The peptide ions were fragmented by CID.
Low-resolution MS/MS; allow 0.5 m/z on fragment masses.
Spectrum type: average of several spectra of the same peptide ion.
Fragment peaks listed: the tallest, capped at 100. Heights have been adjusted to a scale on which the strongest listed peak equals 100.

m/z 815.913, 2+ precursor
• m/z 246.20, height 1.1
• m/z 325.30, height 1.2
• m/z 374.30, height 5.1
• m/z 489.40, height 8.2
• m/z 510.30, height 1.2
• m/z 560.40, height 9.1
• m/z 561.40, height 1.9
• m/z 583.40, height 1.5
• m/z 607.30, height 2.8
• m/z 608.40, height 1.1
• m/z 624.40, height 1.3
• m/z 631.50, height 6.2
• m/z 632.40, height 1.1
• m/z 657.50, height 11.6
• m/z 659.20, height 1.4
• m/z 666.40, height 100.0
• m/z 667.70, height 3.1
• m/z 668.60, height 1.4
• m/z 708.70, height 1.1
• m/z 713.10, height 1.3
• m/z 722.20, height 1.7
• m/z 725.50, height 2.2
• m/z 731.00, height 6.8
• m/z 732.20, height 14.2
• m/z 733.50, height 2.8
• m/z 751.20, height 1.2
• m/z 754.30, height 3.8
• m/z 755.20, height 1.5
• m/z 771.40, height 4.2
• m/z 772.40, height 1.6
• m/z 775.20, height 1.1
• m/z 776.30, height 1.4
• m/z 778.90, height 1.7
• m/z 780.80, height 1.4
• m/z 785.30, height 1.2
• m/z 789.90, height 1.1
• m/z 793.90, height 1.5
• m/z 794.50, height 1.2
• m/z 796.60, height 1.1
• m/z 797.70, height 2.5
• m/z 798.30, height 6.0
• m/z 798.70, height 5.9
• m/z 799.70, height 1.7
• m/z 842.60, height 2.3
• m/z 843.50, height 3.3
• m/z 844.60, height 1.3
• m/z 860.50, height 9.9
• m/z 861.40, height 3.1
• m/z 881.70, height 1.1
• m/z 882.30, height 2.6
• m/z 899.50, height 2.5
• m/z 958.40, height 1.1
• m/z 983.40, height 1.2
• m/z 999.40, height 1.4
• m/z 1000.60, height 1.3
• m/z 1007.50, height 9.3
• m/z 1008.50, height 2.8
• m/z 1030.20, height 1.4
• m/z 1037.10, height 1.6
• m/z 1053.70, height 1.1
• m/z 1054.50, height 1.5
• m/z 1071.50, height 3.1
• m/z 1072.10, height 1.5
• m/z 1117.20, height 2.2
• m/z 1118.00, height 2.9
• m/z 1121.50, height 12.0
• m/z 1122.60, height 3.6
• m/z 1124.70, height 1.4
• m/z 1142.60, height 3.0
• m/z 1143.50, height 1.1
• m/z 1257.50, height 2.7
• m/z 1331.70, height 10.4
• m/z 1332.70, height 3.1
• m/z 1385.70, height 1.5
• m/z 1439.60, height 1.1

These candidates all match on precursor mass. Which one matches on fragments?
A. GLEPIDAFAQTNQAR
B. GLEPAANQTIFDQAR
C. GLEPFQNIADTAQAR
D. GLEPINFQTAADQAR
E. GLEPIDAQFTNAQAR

Answer: D

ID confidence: 0.99
Interpreted peaks: 374.30 [y3], 489.40 [y4], 560.40 [y5], 631.50 [y6], 732.20 [y7], 860.50 [y8], 1007.50 [y9], 1121.50 [y10], 1331.70 [y12], 666.40 [y12^2], 731.00 [y13^2], 771.40 [b7], 899.50 [b8], 1071.50 [b10], 1142.60 [b11], 1257.50 [b12], 842.60 [y8-H2O], 843.50 [y8-NH3], 657.50 [y12-H2O^2], 607.30 [b6-NH3], 754.30 [b7-NH3], 882.30 [b8-NH3], 561.40 [y5 isotope], 608.40 [b6-NH3 isotope], 632.40 [y6 isotope], 755.20 [b7-NH3 isotope], 772.40 [b7 isotope], 844.60 [y8-NH3 isotope], 861.40 [y8 isotope], 1008.50 [y9 isotope], 1122.60 [y10 isotope], 1143.50 [b11 isotope], 1332.70 [y12 isotope]